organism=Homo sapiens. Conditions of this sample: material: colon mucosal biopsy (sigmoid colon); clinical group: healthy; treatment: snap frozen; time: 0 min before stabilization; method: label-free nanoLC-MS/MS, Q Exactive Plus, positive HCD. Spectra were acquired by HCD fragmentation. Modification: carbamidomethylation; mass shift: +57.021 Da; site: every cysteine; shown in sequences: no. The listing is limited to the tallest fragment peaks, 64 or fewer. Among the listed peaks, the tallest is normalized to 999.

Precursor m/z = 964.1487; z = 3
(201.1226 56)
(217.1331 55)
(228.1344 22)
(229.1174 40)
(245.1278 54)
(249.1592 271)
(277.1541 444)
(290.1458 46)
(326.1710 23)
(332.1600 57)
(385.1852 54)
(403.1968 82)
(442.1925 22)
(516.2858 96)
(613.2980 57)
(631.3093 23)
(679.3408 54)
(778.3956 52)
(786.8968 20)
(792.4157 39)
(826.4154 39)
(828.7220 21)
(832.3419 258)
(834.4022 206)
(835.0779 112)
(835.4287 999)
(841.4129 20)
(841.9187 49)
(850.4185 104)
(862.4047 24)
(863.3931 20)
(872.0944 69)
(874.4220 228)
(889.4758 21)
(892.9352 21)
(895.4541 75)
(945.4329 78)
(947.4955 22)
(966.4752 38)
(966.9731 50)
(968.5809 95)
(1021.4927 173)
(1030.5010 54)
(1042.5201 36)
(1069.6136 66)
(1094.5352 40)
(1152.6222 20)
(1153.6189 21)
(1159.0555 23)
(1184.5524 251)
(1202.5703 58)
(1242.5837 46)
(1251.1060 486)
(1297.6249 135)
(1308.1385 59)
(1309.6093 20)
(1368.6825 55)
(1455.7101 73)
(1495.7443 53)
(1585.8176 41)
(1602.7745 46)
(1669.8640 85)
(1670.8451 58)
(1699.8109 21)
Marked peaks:
mz,ion
290.1458,y2
679.3408,y5
778.3956,y6
786.8968,y13++
1669.8640,y14
835.4287,y14++
892.9352,y15++
966.4752,y16++
1030.5010,y17++
1094.5352,y18++
1159.0555,y19++
1202.5703,y20++
1251.1060,y21++
834.4022,y21+++
872.0944,y22+++
277.1541,b2
1021.4927,y17-H2O++
1242.5837,y21-NH3++
826.4154,b14-NH3++
249.1592,a2
442.1925,PSEQ internal
966.9731,y16++ iso1
Proposed peptide: LYIPSEQQFDPPRPLESDVFIEDR (99%)
PTMs: none; Precursor error: +2.0 ppm; Cleavages seen: 13 of 23; From protein: Heme-binding protein 2 (HEBP2, Q9Y5Z4); Protein positions: 109-132; Precursor neutral mass: 2889.424 Da; Residues whose order the peaks leave open: L1-Y2, P12-D18, F20-E22, D23-R24
Probable co-eluting peptide: DIPFSAIYFPCYAHVK (2+), giving b2 229.1174, b3 326.1710, b6 631.3093, y7 874.4220, y9 1184.5524, y11 1368.6825, y12 1455.7101, y13 1602.7745